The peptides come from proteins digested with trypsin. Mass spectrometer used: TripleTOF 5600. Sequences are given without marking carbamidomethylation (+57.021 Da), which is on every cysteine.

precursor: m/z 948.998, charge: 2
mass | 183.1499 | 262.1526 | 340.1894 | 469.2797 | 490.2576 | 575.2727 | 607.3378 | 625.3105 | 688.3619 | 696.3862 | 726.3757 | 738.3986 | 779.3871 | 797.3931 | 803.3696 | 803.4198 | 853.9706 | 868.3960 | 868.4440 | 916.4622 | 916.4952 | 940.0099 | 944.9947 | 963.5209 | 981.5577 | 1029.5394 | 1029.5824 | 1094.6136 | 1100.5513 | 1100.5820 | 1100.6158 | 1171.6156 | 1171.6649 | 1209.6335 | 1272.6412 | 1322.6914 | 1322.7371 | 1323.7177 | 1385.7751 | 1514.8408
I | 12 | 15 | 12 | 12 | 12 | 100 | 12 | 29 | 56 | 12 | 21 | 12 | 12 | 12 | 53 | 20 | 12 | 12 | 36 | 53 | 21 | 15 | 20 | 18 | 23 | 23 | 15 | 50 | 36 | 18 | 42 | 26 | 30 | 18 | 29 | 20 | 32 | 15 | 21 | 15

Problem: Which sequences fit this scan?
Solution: GDPIELTAALIDIPSESR
Confidence in the match: 0.99

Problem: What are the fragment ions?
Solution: y2 (262.1526); int(PIE) (340.1894); y5 (575.2727); b6 (625.3105); y6 (688.3619); b7 (726.3757); b8-18 (779.3871); b8 (797.3931); y7 (803.3696); y16-18^2 (853.9706); b9 (868.4440); y8 (916.4622); prec-18^2 (940.0099); b10-18 (963.5209); b10 (981.5577); y9 (1029.5394); b11 (1094.6136); y10 (1100.5820); y11 (1171.6156); b12 (1209.6335); y12 (1272.6412); b13 (1322.7371); y13 (1385.7751); y14 (1514.8408)

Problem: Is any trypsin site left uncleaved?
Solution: Missed cleavages: none.

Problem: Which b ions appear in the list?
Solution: b6, b7, b8, b9, b10, b11, b12 and b13.